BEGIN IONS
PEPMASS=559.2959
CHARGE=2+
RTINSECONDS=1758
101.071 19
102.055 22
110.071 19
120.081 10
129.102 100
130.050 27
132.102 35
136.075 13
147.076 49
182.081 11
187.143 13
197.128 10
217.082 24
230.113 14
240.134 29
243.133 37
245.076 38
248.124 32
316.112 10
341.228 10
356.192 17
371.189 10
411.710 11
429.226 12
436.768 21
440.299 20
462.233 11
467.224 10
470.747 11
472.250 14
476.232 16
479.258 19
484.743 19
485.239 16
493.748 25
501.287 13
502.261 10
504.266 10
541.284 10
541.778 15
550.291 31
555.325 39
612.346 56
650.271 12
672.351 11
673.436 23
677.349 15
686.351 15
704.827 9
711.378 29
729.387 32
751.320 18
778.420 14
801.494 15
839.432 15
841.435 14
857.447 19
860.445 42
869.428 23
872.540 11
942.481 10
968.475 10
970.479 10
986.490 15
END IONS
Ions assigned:
132.10: y1
860.45: y7
729.39: b6
857.45: b7
429.23: b7^2
986.49: b8
493.75: b8^2
243.13: y2-18
371.19: y3-18
240.13: b2-18
711.38: b6-18
356.19: b6-18^2
839.43: b7-18
968.48: b8-18
484.74: b8-18^2
485.24: b8-17^2
102.06: a1
550.29: p-18^2
472.25: int SRLD
101.07: immonium Q
Best hit: EKSRLDQEL
Probability: 99%
Modified residues: none | Cleavages seen: 4 of 8 | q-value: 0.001 | Source protein: Small ribosomal subunit protein uS4 (RPS9, P46781) | Taxon: Homo sapiens | Measured neutral mass: 1116.577 Da | Order taken from the database: E1-K2, S3-D6

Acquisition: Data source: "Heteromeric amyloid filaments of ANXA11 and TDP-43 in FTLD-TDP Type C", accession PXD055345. Sample from Homo sapiens. Conditions of this sample: material: prefrontal cortex, sarkosyl-insoluble filament extract; clinical group: FTLD-TDP type C; extract: sarkosyl-insoluble, chymotrypsin digest; fraction: 1. Cleaved with chymotrypsin. Note that the data were acquired on Q Exactive Plus with HCD fragmentation.